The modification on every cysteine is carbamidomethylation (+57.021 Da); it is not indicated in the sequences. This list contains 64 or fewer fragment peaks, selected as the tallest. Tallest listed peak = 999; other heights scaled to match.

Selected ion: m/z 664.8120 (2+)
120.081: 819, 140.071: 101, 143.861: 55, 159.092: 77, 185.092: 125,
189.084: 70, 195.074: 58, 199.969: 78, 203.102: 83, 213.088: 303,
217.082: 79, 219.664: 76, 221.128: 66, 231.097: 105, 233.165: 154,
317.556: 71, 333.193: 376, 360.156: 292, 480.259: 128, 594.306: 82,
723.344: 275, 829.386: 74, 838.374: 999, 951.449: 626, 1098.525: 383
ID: ETFLDENFWK 0.99
Explained intensity: 82%; Backbone bonds with an ion: 7 of 9; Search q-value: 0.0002; Species: Trichoplusia ni; Precursor neutral mass: 1327.609 Da; Stretches of unproven order: E1-T2, W9-K10
Fragment annotation: 838.374: y(6), 120.081: F immonium, 951.449: y(7), 1098.525: y(8), 333.193: y(2), 213.088: b(2)-H2O, 360.156: b(3)-H2O, 723.344: y(5), 480.259: y(3), 231.097: b(2), 203.102: a(2), 594.306: y(4), 159.092: W immonium

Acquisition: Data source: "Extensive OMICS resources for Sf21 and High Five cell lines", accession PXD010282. The study covers Spodoptera frugiperda and Trichoplusia ni. Conditions of this sample: strain: High Five; material: cells; extract: tryptic peptides, high pH reversed-phase prefractionated; method: MaxQuant Andromeda peak list, HCD FTMS. The protease used was trypsin. Fragments with a clear isotope pattern were recalculated as singly charged ions.